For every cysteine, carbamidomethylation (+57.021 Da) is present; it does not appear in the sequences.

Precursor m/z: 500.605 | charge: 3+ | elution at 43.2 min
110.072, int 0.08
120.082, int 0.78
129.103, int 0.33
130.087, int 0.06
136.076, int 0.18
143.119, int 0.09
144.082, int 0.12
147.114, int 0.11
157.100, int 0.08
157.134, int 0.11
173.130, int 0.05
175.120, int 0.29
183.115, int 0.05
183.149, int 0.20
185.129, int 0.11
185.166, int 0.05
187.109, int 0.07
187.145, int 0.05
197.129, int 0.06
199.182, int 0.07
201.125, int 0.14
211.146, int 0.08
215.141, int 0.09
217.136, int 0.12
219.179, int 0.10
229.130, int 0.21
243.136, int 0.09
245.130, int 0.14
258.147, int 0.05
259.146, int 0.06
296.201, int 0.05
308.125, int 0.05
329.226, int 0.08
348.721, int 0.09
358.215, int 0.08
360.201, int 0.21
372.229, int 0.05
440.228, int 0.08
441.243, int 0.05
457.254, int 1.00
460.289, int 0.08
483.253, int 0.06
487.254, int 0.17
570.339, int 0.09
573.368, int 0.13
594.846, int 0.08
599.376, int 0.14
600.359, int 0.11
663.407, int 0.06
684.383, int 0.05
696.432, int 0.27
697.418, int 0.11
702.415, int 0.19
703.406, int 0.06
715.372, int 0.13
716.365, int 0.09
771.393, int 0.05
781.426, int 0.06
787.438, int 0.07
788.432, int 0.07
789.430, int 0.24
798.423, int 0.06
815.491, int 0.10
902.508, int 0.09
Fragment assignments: [(175.120, "y1 +R"), (360.201, "y3 +AN"), (457.254, "y4 +P"), (229.130, "y4(2+)"), (570.339, "y5 +L"), (684.383, "y6 +N"), (245.130, "b2 +PF"), (358.215, "b3 +L"), (487.254, "b4 +E"), (715.372, "b6 +LD"), (440.228, "y4-NH3"), (217.136, "a2"), (183.149, "internal LP-CO"), (211.146, "internal LP"), (215.141, "internal LE-CO"), (243.136, "internal LE"), (120.082, "imm. F")]
Ranking: {"PFLELDTNLPANR": "99%"}
Formula: C67H106N18O21

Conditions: Origin (species): Homo sapiens. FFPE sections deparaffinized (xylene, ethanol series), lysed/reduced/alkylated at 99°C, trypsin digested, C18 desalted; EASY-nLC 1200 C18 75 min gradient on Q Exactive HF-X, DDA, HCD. The sample: material: kidney biopsy, formalin-fixed paraffin-embedded; clinical group: focal segmental glomerulosclerosis (children). Digest: trypsin. Fragmented by HCD.